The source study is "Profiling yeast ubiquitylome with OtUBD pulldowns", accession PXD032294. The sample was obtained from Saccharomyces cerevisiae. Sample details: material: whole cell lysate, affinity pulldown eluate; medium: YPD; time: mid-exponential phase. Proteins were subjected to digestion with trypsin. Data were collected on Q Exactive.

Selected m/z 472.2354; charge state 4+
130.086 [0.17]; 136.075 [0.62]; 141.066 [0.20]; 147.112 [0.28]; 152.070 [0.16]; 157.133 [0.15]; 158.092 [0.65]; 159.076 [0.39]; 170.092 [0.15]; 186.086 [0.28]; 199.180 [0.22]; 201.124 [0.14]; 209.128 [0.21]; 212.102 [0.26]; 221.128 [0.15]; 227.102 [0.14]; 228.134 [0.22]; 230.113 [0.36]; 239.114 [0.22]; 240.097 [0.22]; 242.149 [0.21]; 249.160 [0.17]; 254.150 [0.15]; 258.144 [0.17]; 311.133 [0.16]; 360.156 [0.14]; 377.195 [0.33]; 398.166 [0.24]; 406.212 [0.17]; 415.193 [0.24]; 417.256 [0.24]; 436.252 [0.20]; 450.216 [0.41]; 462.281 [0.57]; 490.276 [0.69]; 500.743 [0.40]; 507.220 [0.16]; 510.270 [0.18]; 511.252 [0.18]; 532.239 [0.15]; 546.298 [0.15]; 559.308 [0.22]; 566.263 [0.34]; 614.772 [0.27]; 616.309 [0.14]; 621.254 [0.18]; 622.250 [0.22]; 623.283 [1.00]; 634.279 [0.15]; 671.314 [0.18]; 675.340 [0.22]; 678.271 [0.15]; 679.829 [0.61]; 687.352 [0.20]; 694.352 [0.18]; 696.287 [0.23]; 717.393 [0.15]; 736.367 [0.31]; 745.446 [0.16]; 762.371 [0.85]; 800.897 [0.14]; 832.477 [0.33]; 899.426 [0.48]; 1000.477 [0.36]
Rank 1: NATGALLNMTHSEENRK
Confidence in the match: very high, 99%
Modified residues: none
Calculated mass: 1884.9112 Da
Error: +0.7 ppm
Explained intensity: 56%
Bond coverage: 12 of 16
Source protein: Vacuolar protein 8 (VAC8, P39968)
Species: Saccharomyces cerevisiae
Observed mass: 1884.912 Da
Order not shown by the fragments: N1-A2, T3-A5, N15-R16
Interpreted peaks:
  623.283 y10++
  762.371 y6
  158.092 a2
  679.829 y11++
  899.426 y7
  450.216 y7++
  500.743 y8++
  159.076 internal TG
  230.113 internal ATG
  1000.477 y8
  566.263 y9++
  736.367 y12++
  147.112 y1
  186.086 b2
  614.772 y10-NH3++
  212.102 internal ATG-H2O
  398.166 b5-NH3
  415.193 b5
  417.256 y3
  228.134 internal LN
  239.114 internal TH
  675.340 y5
  242.149 internal GAL
  141.066 internal TG-H2O
  511.252 b6-NH3
  671.314 y11-NH3++
  510.270 b6-H2O
  130.086 y1-NH3
  546.298 y4